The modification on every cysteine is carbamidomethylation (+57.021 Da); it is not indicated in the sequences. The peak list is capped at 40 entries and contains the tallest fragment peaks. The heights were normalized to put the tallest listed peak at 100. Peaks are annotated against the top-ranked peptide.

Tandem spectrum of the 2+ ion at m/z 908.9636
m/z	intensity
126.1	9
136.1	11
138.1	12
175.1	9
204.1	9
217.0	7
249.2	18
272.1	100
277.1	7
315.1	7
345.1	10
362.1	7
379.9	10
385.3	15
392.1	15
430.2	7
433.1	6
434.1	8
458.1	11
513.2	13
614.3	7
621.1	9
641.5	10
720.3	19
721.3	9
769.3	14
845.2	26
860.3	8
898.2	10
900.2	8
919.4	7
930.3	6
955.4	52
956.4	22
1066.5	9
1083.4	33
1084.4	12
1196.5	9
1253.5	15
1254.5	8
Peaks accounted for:
y(2) 272.1
y(8) 955.4
y(9) 1083.4
b(8)-NH3 845.2
y(8) iso1 956.4
a(2) 249.2
y(11) 1253.5
b(3) 392.1
y(3) 385.3
y(6) 769.3
y(4) 513.2
y(9) iso1 1084.4
Imm-Y 136.1
y(5) 641.5
y(7) 898.2
y(10) 1196.5
y(9)-NH3 1066.5
b(6) 621.1
y(1) 175.1
y(11) iso1 1254.5
precursor-H2O++ 900.2
b(2) 277.1
b(9) 919.4
Ranked matches:
1. IYDTAGLQGEQQQLPR - 99%
Modified residues: none
Theoretical neutral mass: 1815.9115 Da
Precursor mass error: +0.6 ppm
Protein match: NF-kappa-B inhibitor-interacting Ras-like protein (kappaB-Ras, Q9V4L4)
Protein positions: 65-80
Protein's organism: Drosophila melanogaster
Precursor neutral mass: 1815.913 Da
Order not shown by the fragments: I1-Y2, T4-A5

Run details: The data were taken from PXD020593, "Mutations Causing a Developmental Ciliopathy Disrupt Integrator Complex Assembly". The study's record names Drosophila melanogaster and Homo sapiens. Peptides were generated by digestion with trypsin. Instrument for these spectra: Orbitrap Fusion. Fragment tolerance: 0.5 m/z.